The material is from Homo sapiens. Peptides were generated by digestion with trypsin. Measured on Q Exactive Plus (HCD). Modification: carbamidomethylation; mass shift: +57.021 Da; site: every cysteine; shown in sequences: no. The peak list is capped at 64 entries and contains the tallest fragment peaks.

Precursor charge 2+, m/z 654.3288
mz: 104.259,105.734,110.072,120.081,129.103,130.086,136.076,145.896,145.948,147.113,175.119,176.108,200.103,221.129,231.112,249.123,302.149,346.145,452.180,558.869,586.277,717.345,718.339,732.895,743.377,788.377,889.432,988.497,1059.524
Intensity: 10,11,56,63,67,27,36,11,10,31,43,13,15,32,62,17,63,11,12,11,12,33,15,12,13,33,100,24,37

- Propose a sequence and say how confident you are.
  FTAVTAYQNHR 0.99

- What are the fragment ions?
  * 175.119 = y1
* 717.345 = y5
* 788.377 = y6
* 889.432 = y7
* 988.497 = y8
* 1059.524 = y9
* 249.123 = b2
* 231.112 = b2-H2O
* 302.149 = b3-H2O
* 221.129 = a2
* 110.072 = Imm-H
* 120.081 = Imm-F
* 136.076 = Imm-Y

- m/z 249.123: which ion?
  m/z 249.123 corresponds to b2, i.e. the first 2 residues (FT), charge 1+.